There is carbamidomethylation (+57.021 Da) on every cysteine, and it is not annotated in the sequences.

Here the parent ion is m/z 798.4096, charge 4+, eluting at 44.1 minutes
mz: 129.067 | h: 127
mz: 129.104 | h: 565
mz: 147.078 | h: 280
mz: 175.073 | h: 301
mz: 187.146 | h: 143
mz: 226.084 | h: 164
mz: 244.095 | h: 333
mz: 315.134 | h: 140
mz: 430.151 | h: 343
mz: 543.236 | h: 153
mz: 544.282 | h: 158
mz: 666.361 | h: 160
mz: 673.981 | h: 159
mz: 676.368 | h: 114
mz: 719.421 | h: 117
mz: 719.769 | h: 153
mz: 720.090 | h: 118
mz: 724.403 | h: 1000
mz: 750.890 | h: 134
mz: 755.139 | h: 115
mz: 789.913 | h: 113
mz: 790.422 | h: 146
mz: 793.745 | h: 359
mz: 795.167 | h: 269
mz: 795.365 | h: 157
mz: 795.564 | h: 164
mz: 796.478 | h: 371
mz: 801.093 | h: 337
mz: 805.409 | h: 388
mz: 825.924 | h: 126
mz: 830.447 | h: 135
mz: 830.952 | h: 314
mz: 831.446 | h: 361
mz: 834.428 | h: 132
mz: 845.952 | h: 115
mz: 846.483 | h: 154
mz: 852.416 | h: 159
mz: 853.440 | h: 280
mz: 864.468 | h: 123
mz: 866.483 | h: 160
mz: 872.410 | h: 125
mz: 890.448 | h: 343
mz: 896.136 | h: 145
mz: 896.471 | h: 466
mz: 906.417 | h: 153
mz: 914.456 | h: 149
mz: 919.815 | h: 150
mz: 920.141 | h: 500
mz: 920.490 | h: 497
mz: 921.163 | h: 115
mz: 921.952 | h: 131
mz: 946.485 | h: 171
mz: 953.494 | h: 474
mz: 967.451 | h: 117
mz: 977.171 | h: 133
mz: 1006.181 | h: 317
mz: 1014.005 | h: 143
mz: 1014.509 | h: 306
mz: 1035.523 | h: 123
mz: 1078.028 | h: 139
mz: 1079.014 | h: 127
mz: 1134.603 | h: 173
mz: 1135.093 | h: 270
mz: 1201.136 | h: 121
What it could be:
- SSSATAQGTPEKKEEPDPLQDKSISLYQR (0.90)
Protein: Protein FAM210A (FAM210A, Q96ND0) | Species: Homo sapiens | Observed mass: 3189.609 Da
Assignments: {"a2": 147.078, "b2": 175.073, "b3-H2O": 244.095, "b4-H2O": 315.134, "y5": 666.361, "y12++": 724.403, "y14++": 830.447, "y21+++": 834.428, "y22+++": 853.440, "y7": 866.483, "b17++": 872.410, "y23+++": 896.136, "y24+++": 919.815, "y25+++": 953.494, "y26+++": 977.171, "b28+++": 1006.181, "y17-H2O++": 1014.509}

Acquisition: In terms of species, the sample is from Homo sapiens. Experimental condition: extract: whole proteome; method: triplex SILAC (light/medium/heavy), basic reversed-phase fractionation, Q Exactive; silac mix: light DMSO, medium lenalidomide 1 uM, heavy lenalidomide 10 uM; fraction: 20. Fragmentation | HCD.